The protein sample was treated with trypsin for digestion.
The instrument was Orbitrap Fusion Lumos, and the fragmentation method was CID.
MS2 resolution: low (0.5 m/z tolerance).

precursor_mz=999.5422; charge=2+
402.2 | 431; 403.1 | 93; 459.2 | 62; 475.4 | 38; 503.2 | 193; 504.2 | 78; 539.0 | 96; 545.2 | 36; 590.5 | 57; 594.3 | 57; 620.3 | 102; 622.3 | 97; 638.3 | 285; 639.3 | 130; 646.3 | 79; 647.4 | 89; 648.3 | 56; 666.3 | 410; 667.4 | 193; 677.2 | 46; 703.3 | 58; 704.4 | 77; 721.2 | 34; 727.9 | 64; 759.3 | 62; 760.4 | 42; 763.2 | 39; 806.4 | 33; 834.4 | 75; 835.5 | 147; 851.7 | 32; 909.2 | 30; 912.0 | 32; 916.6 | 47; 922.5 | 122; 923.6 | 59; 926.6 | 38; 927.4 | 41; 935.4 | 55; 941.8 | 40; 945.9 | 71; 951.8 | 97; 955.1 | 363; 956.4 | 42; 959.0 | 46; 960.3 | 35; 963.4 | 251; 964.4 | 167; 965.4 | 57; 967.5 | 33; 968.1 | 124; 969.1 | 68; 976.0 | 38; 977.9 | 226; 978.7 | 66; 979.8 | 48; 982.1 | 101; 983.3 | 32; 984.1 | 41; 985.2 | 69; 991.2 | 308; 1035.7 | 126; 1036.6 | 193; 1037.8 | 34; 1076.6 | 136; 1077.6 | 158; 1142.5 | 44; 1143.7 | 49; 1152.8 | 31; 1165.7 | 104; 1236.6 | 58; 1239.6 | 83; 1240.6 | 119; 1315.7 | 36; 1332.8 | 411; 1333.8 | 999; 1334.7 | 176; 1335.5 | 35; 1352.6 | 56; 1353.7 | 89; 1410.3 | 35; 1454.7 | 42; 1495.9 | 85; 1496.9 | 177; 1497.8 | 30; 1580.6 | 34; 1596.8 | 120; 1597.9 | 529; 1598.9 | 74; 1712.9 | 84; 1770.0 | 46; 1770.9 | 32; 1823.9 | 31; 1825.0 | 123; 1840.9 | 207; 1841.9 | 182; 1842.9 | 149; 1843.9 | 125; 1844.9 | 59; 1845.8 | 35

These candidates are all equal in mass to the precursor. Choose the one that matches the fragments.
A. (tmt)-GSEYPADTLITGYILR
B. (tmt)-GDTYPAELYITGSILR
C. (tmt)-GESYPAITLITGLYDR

Pick B, (tmt)-GDTYPAELYITGSILR.

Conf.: secure
What each peak is: 545.2 y5; 646.3 y6; 759.3 y7; 922.5 y8; 1035.7 y9; 1332.8 y12; 1495.9 y13; 1596.8 y14; 402.2 b2; 503.2 b3; 666.3 b4; 834.4 b6; 963.4 b7; 1076.6 b8; 1239.6 b9; 1352.6 b10; 1597.9 b13; 1823.9 b15; 1315.7 y12-NH3; 475.4 a3; 638.3 a4; 806.4 a6; 935.4 a7; 403.1 b2 13C; 504.2 b3 13C; 667.4 b4 13C; 923.6 y8 13C; 964.4 b7 13C; 1598.9 b13 13C